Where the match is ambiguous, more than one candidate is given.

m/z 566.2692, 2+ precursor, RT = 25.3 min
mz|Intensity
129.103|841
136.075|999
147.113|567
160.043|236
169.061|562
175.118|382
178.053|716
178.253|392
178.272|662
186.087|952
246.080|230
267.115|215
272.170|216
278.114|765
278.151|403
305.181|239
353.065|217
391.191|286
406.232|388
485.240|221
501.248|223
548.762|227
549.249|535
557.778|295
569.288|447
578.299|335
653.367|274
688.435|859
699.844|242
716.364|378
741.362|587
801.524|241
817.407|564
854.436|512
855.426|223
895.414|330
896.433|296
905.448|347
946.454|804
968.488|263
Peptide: GQETFYTASK
ID confidence: 99%
Alternatives: none
Mods: none
Molecular formula: C50H74N12O18
Calculated mass: 1130.5244 Da
Matched intensity: 39%
Bonds covered: 7 of 9
Source protein: Thioredoxin reductase 3 (Txnrd3, Q99MD6)
Taxon: Mus musculus
Neutral mass: 1130.524 Da
Fragment ions: 147.113 (y1); 305.181 (y3); 406.232 (y4); 569.288 (y5); 716.364 (y6); 817.407 (y7); 946.454 (y8); 186.087 (b2); 129.103 (y1-H2O); 169.061 (b2-NH3); 136.075 (Imm-Y)

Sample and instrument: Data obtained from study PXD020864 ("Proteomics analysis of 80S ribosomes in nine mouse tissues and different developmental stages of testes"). The sample was obtained from Mus musculus. The study profiles the protein composition of 80S monosomes purified from nine adult mouse tissues to look for tissue-specific ribosome heterogeneity. It also profiles testes at 1, 2, 3 and 4 weeks after birth to follow ribosome composition during testis development. 80S monosomes isolated; proteins extracted in urea buffer, trypsin digested, desalted on tC18 Sep-Pak; nanoLC (Easy-nLC 1200, PepMap C18 trap and 25 cm analytical column) coupled to Orbitrap Fusion Lumos. Proteins were proteolysed with trypsin. Fragmentation by HCD; spectra measured on Orbitrap Fusion Lumos.